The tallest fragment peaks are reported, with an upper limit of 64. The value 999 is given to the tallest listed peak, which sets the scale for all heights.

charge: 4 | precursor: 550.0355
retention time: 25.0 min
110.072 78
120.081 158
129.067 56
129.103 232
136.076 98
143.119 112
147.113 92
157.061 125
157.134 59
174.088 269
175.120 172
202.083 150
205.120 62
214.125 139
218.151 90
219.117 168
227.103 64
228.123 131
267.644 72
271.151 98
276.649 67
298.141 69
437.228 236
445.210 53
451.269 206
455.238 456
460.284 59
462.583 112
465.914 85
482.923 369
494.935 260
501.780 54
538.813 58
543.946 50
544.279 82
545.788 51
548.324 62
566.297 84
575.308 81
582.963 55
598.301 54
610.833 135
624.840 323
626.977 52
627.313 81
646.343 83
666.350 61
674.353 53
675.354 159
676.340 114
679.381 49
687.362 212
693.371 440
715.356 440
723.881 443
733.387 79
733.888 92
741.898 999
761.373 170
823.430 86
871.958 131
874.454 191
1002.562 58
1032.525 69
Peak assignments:
* 110.072 = imm(H)
* 129.067 = int GA
* 136.076 = imm(Y)
* 175.120 = y1
* 219.117 = b4-H2O^2
* 228.123 = b4^2
* 267.644 = b5-H2O^2
* 271.151 = b2
* 276.649 = b5^2
* 437.228 = b4-H2O
* 445.210 = int PSPY
* 451.269 = y3
* 455.238 = b4
* 462.583 = y12^3
* 494.935 = y13^3
* 538.813 = y9^2
* 545.788 = p-NH3^4
* 566.297 = y4
* 582.963 = b16^3
* 624.840 = y11^2
* 679.381 = y5
* 687.362 = a6
* 693.371 = y12^2
* 715.356 = b6
* 733.387 = y13-NH3^2
* 733.888 = y13-NH3^2 iso1
* 741.898 = y13^2
* 823.430 = y14^2
* 871.958 = y15^2
Top hit: RNPSPYPHGDRGALLDYLR, 0.90
Molecular formula: C97H149N31O28
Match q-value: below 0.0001

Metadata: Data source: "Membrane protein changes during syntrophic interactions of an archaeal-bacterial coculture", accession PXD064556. Organisms in this study: Nitratidesulfovibrio vulgaris str. Hildenborough and Methanococcus maripaludis S2. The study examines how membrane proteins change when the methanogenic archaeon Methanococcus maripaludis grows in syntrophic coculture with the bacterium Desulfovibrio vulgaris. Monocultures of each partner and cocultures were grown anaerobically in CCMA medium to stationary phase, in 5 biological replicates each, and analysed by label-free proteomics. The sample: material: whole cells; medium: CCMA medium, anaerobic, 37 °C; time: stationary phase. Proteolysis was carried out with trypsin. Fragment spectra were generated by HCD and measured on Orbitrap Exploris 480.